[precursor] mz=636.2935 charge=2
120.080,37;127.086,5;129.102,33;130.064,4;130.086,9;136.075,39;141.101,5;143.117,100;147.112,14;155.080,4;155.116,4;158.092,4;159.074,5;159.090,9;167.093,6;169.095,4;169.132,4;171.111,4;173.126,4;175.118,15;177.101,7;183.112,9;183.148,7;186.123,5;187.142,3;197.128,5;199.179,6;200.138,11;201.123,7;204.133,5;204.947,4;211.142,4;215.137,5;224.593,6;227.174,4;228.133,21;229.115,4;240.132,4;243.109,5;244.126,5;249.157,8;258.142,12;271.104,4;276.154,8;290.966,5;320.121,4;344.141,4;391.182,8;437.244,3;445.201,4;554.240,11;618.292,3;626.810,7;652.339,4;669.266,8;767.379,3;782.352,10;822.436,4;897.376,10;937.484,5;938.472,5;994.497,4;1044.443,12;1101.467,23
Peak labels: 143.117 = a1, 136.075 = immonium Y, 120.080 = immonium F, 129.102 = y1-H2O, 1101.467 = y9, 228.133 = b2, 147.112 = y1, 258.142 = y2-H2O, 1044.443 = y8, 200.138 = a2, 554.240 = y4, 897.376 = y7, 782.352 = y6, 130.086 = y1-NH3, 276.154 = y2, 669.266 = y5, 391.182 = y3, 201.123 = internal DL-CO, 320.121 = internal GFD, 344.141 = internal DLD, 171.111 = b1, 229.115 = internal DL
Proposed peptides:
#1 (cam)-IGFDLDYDEK (85%)
Elemental formula: C57H82N12O21
Calculated monoisotopic mass: 1270.5717 Da
Precursor mass error: +0.5 ppm
Explained intensity: 64%
Observed mass: 1270.572 Da
Order not fixed by the main ion series: none

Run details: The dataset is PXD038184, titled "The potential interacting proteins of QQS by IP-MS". Sampled organism(s): Arabidopsis thaliana. Conditions of this sample: material: anthers; time: flower stage 12-15; extract: immunoprecipitate. The proteins were cleaved with trypsin. The mass spectrometer used was LTQ, with HCD as the fragmentation method.